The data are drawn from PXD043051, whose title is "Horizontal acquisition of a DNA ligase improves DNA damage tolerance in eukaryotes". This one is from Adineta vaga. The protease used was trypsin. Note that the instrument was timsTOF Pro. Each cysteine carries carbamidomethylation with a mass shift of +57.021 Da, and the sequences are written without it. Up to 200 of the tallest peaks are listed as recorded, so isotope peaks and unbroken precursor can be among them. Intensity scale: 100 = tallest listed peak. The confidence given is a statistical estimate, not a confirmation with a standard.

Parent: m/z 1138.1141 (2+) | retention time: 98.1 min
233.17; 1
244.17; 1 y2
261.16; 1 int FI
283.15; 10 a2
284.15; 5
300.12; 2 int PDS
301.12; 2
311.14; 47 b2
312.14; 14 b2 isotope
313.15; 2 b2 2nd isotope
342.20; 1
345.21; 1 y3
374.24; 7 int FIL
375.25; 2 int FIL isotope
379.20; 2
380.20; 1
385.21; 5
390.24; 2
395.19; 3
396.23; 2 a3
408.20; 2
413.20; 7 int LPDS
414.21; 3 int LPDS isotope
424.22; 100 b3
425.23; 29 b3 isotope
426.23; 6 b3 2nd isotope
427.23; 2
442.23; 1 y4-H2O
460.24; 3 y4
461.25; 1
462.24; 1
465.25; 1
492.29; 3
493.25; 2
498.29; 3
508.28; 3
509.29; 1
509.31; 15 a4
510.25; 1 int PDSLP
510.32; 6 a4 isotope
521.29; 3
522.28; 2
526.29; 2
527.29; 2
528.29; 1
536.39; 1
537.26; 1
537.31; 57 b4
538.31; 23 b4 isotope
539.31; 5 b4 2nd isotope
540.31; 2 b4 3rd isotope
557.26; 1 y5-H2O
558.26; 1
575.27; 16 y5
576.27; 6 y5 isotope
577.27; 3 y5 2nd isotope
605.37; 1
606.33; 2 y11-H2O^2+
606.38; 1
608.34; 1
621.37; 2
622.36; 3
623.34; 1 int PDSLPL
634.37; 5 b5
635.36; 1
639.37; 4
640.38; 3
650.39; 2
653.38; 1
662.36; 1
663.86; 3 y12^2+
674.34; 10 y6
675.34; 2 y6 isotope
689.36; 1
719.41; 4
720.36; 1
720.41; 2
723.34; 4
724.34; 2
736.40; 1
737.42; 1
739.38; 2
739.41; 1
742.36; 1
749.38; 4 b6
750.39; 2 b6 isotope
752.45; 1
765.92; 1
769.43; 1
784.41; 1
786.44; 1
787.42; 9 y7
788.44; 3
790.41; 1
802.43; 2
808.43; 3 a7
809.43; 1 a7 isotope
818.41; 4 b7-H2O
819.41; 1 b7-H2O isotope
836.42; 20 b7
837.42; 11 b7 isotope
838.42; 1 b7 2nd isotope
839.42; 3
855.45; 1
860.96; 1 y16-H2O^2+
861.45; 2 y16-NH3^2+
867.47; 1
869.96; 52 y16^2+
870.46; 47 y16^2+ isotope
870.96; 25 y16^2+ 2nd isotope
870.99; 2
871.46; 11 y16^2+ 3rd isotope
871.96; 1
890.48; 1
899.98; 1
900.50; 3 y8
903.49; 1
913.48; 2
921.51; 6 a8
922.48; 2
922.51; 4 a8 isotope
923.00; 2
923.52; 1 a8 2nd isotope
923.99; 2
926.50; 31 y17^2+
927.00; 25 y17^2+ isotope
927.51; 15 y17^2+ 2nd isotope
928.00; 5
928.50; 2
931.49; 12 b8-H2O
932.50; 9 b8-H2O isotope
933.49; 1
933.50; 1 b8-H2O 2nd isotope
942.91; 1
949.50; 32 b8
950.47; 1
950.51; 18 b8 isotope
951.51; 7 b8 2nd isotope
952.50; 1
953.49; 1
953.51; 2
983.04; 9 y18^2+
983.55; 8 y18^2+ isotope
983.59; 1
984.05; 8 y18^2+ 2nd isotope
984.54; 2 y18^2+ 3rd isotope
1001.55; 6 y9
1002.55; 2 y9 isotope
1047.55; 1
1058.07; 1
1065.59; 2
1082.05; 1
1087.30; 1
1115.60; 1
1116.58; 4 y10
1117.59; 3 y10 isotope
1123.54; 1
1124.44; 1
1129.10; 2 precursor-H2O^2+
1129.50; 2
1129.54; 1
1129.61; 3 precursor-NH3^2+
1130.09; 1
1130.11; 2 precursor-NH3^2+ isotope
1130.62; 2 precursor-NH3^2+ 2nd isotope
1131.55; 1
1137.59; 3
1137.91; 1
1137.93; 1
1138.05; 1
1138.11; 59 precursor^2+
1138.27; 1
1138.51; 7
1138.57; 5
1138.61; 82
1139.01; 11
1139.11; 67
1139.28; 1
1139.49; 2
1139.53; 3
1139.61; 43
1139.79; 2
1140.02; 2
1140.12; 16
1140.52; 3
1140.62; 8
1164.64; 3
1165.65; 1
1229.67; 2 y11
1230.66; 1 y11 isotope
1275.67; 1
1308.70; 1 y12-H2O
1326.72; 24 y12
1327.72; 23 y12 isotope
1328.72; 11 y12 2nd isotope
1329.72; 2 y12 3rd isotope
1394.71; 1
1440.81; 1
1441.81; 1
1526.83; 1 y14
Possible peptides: {"YFILPDSLPLDTLLVDDTPK": "near certain, 99%"}
Formula: C107H167N21O33 | Monoisotopic mass: 2274.2035 Da | Intensity explained: 69% | Observed mass: 2274.214 Da | Order not fixed by the main ion series: Y1-F2, P19-K20